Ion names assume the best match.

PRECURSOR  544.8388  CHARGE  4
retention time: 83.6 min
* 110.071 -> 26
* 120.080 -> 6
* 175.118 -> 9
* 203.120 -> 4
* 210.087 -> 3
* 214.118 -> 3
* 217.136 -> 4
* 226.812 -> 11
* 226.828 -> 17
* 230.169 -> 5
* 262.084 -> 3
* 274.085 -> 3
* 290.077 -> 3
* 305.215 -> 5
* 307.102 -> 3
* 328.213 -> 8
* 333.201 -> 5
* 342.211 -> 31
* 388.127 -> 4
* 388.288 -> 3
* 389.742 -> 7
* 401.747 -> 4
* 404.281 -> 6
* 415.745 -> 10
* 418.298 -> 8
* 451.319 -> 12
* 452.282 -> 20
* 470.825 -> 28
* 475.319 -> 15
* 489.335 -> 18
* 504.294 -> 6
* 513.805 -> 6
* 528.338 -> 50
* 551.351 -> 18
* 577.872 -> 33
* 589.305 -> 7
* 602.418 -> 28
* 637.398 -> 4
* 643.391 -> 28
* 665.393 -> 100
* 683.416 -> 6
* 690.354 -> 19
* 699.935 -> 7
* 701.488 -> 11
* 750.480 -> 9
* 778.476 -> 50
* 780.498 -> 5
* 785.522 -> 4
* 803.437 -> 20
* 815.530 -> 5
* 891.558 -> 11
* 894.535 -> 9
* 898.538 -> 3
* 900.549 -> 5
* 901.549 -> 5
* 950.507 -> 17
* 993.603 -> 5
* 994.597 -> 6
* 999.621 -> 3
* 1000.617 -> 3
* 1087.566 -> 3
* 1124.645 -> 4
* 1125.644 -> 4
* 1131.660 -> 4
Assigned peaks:
| m/z | ion |
|---|---|
| 120.08 | immonium F |
| 214.12 | int. VN |
| 305.22 | tag ion |
| 451.32 | y1 |
| 452.28 | b1 |
| 470.83 | y3^2 |
| 528.34 | y4^2 |
| 551.35 | b2 |
| 577.87 | y5^2 |
| 637.40 | a3 |
| 643.39 | y6^2 |
| 665.39 | b3 |
| 699.94 | y7^2 |
| 750.48 | a4 |
| 778.48 | b4 |
| 891.56 | b5 |
Match: [+304.2071]-FVNILMVDGK[+304.2071]K[+304.2071] - confident, 99%
PTMs: a TMTpro tag on the N-terminus, a TMTpro tag on K10 and a TMTpro tag on K11; Bond coverage: 9 of 10; Neutral mass: 2175.326 Da; Order not fixed by the main ion series: G9-K10

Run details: Cleavage enzyme: trypsin. Instrument | Orbitrap Fusion Lumos.